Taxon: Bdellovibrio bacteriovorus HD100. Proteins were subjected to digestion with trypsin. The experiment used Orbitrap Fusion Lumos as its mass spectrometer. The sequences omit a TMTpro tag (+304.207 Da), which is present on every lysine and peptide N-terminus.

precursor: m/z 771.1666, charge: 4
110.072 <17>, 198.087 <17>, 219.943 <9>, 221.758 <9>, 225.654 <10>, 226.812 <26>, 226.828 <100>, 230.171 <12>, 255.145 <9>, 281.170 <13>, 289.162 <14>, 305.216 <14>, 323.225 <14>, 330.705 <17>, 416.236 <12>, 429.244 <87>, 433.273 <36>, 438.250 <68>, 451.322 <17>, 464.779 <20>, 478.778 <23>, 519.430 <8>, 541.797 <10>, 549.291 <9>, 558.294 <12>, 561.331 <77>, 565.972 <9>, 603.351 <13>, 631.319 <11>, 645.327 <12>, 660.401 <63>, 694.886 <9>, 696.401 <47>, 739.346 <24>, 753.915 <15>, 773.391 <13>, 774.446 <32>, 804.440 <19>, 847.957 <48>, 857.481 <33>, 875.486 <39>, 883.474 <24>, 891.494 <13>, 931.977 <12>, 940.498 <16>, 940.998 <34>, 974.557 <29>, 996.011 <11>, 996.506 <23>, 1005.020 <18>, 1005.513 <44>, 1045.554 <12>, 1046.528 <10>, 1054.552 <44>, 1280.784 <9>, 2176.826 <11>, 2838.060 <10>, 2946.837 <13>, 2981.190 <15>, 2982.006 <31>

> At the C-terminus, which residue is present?
Arginine, R.

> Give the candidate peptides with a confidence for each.
QQVNTVVENASTDSVKQNLENR, 0.99

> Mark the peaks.
289.162 [y(2)] | 305.216 [tag ion] | 433.273 [b(1)] | 561.331 [b(2)] | 603.351 [y(7)^2] | 645.327 [y(5)] | 660.401 [b(3)] | 696.401 [y(9)^2] | 753.915 [y(10)^2] | 773.391 [y(6)] | 774.446 [b(4)] | 804.440 [y(11)^2] | 847.957 [y(12)^2] | 857.481 [b(5)-H2O] | 875.486 [b(5)] | 883.474 [y(13)^2] | 931.977 [y(14)-NH3^2] | 940.498 [y(14)^2] | 940.998 [y(14)^2 M+1] | 974.557 [b(6)] | 996.011 [y(15)-H2O^2] | 996.506 [y(15)-NH3^2] | 1005.020 [y(15)^2] | 1045.554 [y(16)-H2O^2] | 1054.552 [y(16)^2]

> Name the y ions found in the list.
y2, y5, y6, y7, y9, y10, y11, y12, y13, y14, y15 and y16.

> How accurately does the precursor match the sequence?
We calculate m/z 771.1660, so the error is +0.8 ppm.